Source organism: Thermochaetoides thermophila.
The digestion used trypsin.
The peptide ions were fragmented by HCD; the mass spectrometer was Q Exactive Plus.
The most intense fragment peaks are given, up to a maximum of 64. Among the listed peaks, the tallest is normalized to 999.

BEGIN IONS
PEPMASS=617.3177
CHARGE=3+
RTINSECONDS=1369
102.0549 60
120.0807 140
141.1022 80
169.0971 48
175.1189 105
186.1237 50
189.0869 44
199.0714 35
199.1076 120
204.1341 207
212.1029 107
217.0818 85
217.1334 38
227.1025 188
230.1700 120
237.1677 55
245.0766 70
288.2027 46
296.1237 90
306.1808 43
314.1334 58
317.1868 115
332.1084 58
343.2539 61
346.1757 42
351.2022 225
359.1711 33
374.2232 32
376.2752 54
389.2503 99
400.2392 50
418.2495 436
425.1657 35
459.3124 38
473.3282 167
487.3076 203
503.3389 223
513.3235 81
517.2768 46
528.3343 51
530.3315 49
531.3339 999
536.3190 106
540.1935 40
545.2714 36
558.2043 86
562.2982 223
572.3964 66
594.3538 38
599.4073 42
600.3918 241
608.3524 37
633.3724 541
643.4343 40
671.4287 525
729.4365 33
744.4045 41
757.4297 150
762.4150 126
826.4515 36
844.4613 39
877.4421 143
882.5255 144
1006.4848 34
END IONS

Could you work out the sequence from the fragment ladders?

Neutral precursor mass: 1848.931 Da, from m/z 617.3177 at charge 3+.

y series from the C-terminal end, starting value H2O + H+ (19.018):
y1 175.1189: +156.1011 = R
y2 288.2027: +113.0838 = L/I
y3 389.2503: +101.0476 = T
y4 536.3190: +147.0687 = F
y5 633.3724: +97.0534 = P
y6 762.4150: +129.0426 = E
y7 877.4421: +115.0271 = D
y8 1006.4848: +129.0427 = E
Final y -> MH+: 843.45 = a gap of unknown composition

b series, N-terminal residue first, counted from a proton (1.007):
b2 418.2495: +417.2422 = possibly G + M, or S + T, after taking off the terminal +229.16
b3 531.3339: +113.0844 = L/I
b5 757.4297: +226.0958 = possibly E + P
b6 844.4613: +87.0316 = S

Putting the steps together: [417.2422]L[226.0958]SEDEPFTLR. This is not a full sequence. Any L could be I.

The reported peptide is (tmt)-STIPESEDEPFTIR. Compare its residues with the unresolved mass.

417.2422 Da is (tmt)-ST, whose residues add up to 417.243.
226.0958 Da is PE, whose residues add up to 226.095.
Peptide mass: 1848.931 Da (calculated).

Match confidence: almost certain, 99%
Interpreted peaks:
175.12: y1
288.20: y2
389.25: y3
536.32: y4
633.37: y5
317.19: y5 2+
762.42: y6
877.44: y7
1006.48: y8
418.25: b2
531.33: b3
757.43: b5
844.46: b6
186.12: y3-H2O 2+
744.40: y6-H2O
400.24: b2-H2O
513.32: b3-H2O
826.45: b6-H2O
503.34: a3
729.44: a5
189.09: int(ES-CO)
199.07: int(ES-H2O)
199.11: int(PE-CO)
217.08: int(ES)
227.10: int(PE)
245.08: int(ED)
296.12: int(PES-H2O)
314.13: int(PES)
332.11: int(SED)
346.18: int(PFT)
558.20: int(PESED)
102.05: imm E
120.08: imm F
230.17: intact tag